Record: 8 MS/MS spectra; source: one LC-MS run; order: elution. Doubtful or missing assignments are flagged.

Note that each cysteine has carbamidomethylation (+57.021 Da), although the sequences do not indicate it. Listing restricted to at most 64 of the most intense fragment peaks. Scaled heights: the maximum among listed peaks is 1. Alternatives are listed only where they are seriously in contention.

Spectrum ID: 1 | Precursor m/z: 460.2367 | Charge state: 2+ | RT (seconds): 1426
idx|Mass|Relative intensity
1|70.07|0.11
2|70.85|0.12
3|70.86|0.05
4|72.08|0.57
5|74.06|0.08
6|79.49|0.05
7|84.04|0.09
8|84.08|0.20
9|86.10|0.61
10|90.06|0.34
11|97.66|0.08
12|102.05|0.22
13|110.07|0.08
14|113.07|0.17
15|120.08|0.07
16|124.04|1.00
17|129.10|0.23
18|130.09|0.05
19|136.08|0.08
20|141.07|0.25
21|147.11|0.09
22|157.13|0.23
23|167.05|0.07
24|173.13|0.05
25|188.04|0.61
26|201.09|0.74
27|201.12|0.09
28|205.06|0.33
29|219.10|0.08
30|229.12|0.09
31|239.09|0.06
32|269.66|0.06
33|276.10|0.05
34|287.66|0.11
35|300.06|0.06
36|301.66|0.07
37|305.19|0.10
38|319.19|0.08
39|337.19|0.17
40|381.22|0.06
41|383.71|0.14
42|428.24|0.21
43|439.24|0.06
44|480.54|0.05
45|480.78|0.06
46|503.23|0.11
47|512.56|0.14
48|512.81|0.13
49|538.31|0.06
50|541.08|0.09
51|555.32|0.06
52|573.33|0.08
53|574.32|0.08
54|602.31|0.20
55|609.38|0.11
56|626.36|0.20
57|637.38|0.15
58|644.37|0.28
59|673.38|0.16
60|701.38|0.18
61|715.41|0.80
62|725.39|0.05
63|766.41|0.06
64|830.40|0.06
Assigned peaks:
y1 +A	90.06
y2 +E	219.10
y5 +RVV	573.33
y6 +A	644.37
y7 +A	715.41
b2 +GM[Oxidation]	205.06
b3 +A	276.10
b6 +ARV	602.31
b6 2+	301.66
b7 +V	701.38
y2-H2O	201.09
y5-H2O	555.32
y6-H2O	626.36
b2-CH4SO	141.07
b5-CH4SO	439.24
b6-CH4SO	538.31
b7-CH4SO	637.38
b8-CH4SO	766.41
a6	574.32
a7	673.38
parent-CH4SO 2+	428.24
imm(V)	72.08
imm(E-H2O)	84.04
imm(E)	102.05
Candidate: GM[Oxidation]AARVVEA
Estimated confidence: 99%
Peptide ends: one end was not made by the enzyme
Stretches of unproven order: G1-M2, R5-V6

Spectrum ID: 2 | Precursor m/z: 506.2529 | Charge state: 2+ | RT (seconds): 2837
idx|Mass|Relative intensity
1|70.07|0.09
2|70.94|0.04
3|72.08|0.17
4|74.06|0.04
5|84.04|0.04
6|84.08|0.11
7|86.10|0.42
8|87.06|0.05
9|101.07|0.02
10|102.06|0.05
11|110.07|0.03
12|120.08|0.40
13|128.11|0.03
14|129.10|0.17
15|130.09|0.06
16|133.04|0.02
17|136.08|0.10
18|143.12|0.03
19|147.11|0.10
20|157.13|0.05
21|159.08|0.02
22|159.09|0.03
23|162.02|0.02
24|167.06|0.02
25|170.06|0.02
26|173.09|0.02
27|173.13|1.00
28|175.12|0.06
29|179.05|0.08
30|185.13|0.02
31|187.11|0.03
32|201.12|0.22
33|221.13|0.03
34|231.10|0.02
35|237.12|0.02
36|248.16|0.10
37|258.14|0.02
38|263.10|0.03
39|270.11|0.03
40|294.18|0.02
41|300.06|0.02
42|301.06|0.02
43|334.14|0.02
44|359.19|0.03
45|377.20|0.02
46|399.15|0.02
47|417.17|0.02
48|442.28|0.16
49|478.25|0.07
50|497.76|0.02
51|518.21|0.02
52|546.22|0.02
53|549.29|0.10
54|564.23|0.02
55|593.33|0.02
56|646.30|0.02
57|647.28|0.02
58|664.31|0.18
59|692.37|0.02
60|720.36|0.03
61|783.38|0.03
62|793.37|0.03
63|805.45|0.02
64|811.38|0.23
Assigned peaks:
y1 +K	147.11
y2 +T	248.16
y3 +E	377.20
y4 +T	478.25
y5 +A	549.29
y6 +D	664.31
y7 +F	811.38
b2 +SI	201.12
y1-H2O	129.10
y1-NH3	130.09
y3-H2O	359.19
y6-H2O	646.30
y6-NH3	647.28
y7-H2O	793.37
a2	173.13
AT internal	173.09
TE internal	231.10
FD internal	263.10
FDA internal	334.14
imm(T)	74.06
imm(E-H2O)	84.04
imm(K-NH3)	84.08
imm(L/I)	86.10
imm(E)	102.06
imm(F)	120.08
Candidate: SIFDATETK
Estimated confidence: 99%
Peptide ends: one end was not made by the enzyme
Stretches of unproven order: S1-I2

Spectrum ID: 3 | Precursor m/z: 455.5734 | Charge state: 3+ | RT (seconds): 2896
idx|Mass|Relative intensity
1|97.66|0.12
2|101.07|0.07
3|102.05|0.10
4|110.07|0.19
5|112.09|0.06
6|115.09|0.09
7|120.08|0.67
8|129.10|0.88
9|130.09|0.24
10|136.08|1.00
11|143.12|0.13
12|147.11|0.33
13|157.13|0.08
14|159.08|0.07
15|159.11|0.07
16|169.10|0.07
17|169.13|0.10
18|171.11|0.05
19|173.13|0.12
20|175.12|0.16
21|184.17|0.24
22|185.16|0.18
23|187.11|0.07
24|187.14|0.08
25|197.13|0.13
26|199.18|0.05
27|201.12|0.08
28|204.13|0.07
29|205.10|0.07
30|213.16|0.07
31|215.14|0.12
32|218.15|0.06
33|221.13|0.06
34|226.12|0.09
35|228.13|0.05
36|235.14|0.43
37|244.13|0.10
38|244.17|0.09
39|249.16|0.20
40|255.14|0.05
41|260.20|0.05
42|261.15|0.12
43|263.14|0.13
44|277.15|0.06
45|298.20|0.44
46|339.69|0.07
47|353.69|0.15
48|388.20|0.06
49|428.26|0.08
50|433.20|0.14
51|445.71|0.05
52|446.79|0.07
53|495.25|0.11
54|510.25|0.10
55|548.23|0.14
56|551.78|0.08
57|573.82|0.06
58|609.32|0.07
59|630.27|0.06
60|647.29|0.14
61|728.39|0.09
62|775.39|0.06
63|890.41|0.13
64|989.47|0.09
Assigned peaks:
y1 +K	147.11
y2 +G	204.13
y3 +G	261.15
y5 +GD	433.20
y6 +N[Deamidated]	548.23
y7 +V	647.29
y8 +K	775.39
y8 2+	388.20
y9 +D	890.41
y9 2+	445.71
y10 +V	989.47
y10 2+	495.25
y11 2+ +I	551.78
b2 +VY	263.14
y1-H2O	129.10
y1-NH3	130.09
y2-NH3	187.11
y3-NH3	244.13
y7-NH3	630.27
a2	235.14
imm(Y)	136.08
Candidate: VYIVDKVN[Deamidated]GDGGK
Estimated confidence: 99%
Stretches of unproven order: V1-Y2, G9-D10

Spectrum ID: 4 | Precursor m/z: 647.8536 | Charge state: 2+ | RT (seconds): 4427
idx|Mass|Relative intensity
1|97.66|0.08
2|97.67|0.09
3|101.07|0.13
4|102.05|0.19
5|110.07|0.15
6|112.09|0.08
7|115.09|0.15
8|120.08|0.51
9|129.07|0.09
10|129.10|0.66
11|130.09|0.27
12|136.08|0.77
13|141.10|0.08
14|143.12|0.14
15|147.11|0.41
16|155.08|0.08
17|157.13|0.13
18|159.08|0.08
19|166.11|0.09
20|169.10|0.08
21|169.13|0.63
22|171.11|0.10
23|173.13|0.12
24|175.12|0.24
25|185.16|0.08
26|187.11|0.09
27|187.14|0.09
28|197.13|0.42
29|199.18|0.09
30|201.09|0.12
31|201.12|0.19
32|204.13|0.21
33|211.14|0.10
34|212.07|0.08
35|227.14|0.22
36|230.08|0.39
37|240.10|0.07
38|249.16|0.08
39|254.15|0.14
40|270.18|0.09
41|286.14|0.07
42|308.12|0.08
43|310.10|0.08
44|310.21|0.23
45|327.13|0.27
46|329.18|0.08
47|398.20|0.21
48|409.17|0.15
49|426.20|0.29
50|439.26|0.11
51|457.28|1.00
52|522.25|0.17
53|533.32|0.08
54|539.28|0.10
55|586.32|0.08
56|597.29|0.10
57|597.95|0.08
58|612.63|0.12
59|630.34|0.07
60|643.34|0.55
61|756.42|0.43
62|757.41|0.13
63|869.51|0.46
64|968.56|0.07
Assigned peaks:
y1 +K	147.11
y2 +G	204.13
y5 +PGV	457.28
y6 +E	586.32
y7 +G	643.34
y8 +I	756.42
y9 +L	869.51
y11 2+ +PV	533.32
b2 +NN[Deamidated]	230.08
b3 +P	327.13
b4 +V	426.20
b5 +L	539.28
y1-H2O	129.10
y1-NH3	130.09
y2-NH3	187.11
b2-H2O	212.07
b3-NH3	310.10
b4-NH3	409.17
b5-NH3	522.25
a4	398.20
IG-CO internal	143.12
PG internal	155.08
PV-CO internal	169.13
IG internal	171.11
PV internal	197.13
PGV internal	254.15
PVL internal	310.21
imm(E)	102.05
Candidate: NN[Deamidated]PVLIGEPGVGK
Estimated confidence: 80%
Not ruled out: N[Deamidated]NPVLIGEPGVGK, probability 15%
Too few site-determining ions to place the modification firmly.

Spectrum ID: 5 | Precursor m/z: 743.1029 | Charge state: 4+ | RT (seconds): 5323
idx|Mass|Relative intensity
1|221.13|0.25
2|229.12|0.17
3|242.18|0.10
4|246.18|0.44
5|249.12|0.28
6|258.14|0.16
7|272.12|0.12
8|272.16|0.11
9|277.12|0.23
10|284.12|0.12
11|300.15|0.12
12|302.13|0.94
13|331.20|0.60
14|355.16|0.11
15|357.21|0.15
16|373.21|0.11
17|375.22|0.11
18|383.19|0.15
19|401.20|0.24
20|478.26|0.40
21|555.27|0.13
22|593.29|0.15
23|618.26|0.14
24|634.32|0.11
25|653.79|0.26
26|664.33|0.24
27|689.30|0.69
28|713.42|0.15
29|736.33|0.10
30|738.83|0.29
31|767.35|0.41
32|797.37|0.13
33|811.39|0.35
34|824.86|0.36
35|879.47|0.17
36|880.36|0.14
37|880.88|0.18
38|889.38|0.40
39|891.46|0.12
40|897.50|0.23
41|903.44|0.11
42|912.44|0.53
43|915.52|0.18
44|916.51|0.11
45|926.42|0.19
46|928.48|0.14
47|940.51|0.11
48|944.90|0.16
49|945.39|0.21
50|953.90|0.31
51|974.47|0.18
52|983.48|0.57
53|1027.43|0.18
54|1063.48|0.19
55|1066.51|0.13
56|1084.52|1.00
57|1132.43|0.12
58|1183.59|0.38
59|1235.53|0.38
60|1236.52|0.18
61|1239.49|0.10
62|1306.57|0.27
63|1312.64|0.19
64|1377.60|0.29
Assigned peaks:
y2 +VK	246.18
y3 +E	375.22
y5 +CV	634.32
y7 +EY	926.42
y8 +H	1063.48
y10 +GN[Deamidated]	1235.53
y10 2+	618.26
y11 +A	1306.57
y11 2+	653.79
y12 +A	1377.60
y12 2+	689.30
y13 2+ +V	738.83
y14 2+ +G	767.35
y15 2+ +D	824.86
y16 2+ +E	889.38
y17 2+ +E	953.90
y18 2+ +F	1027.43
b2 +IK	242.18
b7	713.42
b7 2+	357.21
b9 +TT	915.52
y16-NH3 2+	880.88
y17-H2O 2+	944.90
y17-NH3 2+	945.39
b9-H2O	897.50
TF-CO internal	221.13
VE internal	229.12
TF internal	249.12
KE internal	258.14
DGV internal	272.12
GLT internal	272.16
FE internal	277.12
EGL internal	300.15
EGLT internal	401.20
Candidate: IKEGLTATTFEEDGVAAGN[Deamidated]HEYCVEVK via the M+1 peak
Estimated confidence: 90%
Stretches of unproven order: I1-K2, E3-A7, G18-N19, E21-Y22, C23-V24, V26-K27

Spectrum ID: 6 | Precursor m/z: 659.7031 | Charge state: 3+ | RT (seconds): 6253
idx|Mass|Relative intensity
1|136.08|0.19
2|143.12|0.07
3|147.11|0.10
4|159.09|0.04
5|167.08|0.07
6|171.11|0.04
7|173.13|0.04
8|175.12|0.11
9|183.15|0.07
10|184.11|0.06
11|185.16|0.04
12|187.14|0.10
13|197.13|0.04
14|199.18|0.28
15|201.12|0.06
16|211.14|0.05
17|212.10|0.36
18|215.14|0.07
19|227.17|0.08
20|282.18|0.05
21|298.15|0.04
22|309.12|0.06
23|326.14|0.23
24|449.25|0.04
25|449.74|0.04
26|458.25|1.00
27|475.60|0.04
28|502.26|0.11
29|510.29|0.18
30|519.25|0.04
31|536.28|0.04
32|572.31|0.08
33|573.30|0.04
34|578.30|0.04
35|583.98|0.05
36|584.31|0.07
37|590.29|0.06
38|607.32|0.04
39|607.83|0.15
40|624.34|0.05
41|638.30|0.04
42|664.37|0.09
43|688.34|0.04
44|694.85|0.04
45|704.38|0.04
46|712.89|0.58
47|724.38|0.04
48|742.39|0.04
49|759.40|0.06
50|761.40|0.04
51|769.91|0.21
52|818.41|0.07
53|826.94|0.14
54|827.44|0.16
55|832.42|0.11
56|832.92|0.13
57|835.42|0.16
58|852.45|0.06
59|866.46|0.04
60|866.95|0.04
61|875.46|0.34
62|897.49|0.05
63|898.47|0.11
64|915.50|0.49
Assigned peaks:
y1 +R	175.12
y8	915.50
y8 2+	458.25
y10 2+ +LD	572.31
y11 2+ +A	607.83
y12 2+ +L	664.37
y13 2+ +P	712.89
y14 2+ +N	769.91
y15 2+ +N	826.94
y16 2+ +P	875.46
y16 3+	583.98
b2 +LL	227.17
y6-NH3	688.34
y8-H2O	897.49
y8-NH3	898.47
y8-H2O 2+	449.25
y13-NH3 2+	704.38
y14-NH3 2+	761.40
y15-NH3 2+	818.41
y16-H2O 2+	866.46
y16-NH3 2+	866.95
a2	199.18
LG-CO internal	143.12
LG internal	171.11
LP-CO internal	183.15
PN-CO internal	184.11
LP internal	211.14
PN internal	212.10
PLA internal	282.18
PNN internal	326.14
PLALD internal	510.29
PNNPL internal	536.28
y16 3+ isotope	584.31
y15 2+ isotope	827.44
Candidate: LLPNNPLALDPLGTSRER via the M+1 peak
Estimated confidence: 99%
Stretches of unproven order: L9-D10, P11-E17

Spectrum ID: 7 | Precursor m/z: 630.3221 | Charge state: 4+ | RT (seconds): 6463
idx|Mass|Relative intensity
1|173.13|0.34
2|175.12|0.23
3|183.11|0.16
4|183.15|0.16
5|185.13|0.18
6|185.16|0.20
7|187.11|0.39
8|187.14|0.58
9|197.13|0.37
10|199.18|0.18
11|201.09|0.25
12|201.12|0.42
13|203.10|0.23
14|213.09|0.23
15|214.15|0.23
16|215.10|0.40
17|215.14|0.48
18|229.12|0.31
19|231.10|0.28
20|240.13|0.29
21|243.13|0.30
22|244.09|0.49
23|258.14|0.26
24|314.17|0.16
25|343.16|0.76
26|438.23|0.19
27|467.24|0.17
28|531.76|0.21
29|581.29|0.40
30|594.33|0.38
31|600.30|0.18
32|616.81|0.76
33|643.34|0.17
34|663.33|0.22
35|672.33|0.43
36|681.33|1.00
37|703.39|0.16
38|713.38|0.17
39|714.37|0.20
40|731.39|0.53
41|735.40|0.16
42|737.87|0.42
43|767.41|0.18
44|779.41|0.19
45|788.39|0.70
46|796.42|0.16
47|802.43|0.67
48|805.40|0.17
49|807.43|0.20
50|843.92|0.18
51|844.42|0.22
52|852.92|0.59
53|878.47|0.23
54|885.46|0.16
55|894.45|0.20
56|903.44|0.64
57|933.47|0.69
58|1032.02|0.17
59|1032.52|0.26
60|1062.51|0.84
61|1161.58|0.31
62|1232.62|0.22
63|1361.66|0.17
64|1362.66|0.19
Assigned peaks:
y4	438.23
y5 +R	594.33
y6 +H	731.39
y7 +A	802.43
y8 +M	933.47
y8 2+	467.24
y9 +E	1062.51
y9 2+	531.76
y10 +V	1161.58
y10 2+	581.29
y11 +A	1232.62
y11 2+	616.81
y12 +E	1361.66
y12 2+	681.33
y13 2+ +L	737.87
y14 2+ +T	788.39
y15 2+ +E	852.92
y16 2+ +T	903.44
y19 2+ +GSL	1032.02
b2 +VN[Deamidated]	215.10
b3 +Q	343.16
b6 +IGS	600.30
b7 +L	713.38
y6-NH3	714.37
y12-H2O 2+	672.33
y15-H2O 2+	843.92
y15-NH3 2+	844.42
y16-H2O 2+	894.45
b8-H2O	796.42
b19-NH3 2+	1032.52
a2	187.11
SL-CO internal	173.13
SL-H2O internal	183.11
LT-CO internal	187.14
LT-H2O internal	197.13
EA internal	201.09
SL internal	201.12
TE-CO internal	203.10
TE-H2O internal	213.09
LT internal	215.14
VE internal	229.12
TE internal	231.10
IGS-H2O internal	240.13
LE internal	243.13
N[Deamidated]Q internal	244.09
IGS internal	258.14
LEA internal	314.17
y12 isotope	1362.66
Candidate: VN[Deamidated]QIGSLTETLEAVEMAHRAGYK
Estimated confidence: 95%
Stretches of unproven order: V1-N2, G5-S6, A20-K23

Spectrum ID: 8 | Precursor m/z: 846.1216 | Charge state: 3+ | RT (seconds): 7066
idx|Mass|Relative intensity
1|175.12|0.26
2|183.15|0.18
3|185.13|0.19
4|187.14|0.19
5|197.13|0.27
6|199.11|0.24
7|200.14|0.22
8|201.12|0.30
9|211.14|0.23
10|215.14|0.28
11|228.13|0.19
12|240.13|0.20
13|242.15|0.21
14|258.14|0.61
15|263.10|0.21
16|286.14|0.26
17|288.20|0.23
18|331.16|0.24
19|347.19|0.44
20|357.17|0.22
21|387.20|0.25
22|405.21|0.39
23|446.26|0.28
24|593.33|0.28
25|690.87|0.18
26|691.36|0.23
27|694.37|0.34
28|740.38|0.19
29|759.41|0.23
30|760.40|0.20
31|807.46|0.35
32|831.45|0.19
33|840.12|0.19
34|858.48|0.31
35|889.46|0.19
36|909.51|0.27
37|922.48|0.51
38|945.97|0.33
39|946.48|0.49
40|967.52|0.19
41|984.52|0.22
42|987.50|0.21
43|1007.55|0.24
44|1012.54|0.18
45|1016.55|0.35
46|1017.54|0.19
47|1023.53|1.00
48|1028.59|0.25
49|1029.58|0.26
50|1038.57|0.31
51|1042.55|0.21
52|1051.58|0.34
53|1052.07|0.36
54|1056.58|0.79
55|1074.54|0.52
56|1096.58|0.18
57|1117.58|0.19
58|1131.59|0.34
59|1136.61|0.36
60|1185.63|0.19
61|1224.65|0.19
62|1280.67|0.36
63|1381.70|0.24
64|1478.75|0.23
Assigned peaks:
y3 +AEK	347.19
y4 +V	446.26
y5 +F	593.33
y6 +T	694.37
y7 +L	807.46
y8 +D	922.48
y9 +T	1023.53
y10 +L	1136.61
y12 +GS	1280.67
y13 +T	1381.70
y13 2+	691.36
y14 +P	1478.75
y20 2+	1051.58
b2 +FD	263.10
b7	759.41
b8 +V	858.48
b10 +PT	1056.58
y2-H2O	258.14
y19-NH3 2+	1007.55
b10-H2O	1038.57
b14-H2O 2+	690.87
LA internal	185.13
LT-CO internal	187.14
VP internal	197.13
PT internal	199.11
SL internal	201.12
LT internal	215.14
GLA internal	242.15
DGL internal	286.14
DGLA internal	357.17
Candidate: FDGLAVRVPTPTGSLTDLTFVAEK via the M+2 peak
Estimated confidence: 99%
Stretches of unproven order: F1-D2, G3-L4, A5-R7, P9-T10, G13-S14, A22-K24

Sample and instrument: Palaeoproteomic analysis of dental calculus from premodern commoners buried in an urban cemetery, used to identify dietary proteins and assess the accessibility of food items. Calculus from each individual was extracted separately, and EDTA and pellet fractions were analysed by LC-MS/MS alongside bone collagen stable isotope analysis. Sample details: organism: Homo sapiens; material: dental calculus (archaeological). Proteins were subjected to digestion with trypsin. The instrument was Q Exactive Plus, and the fragmentation method was HCD.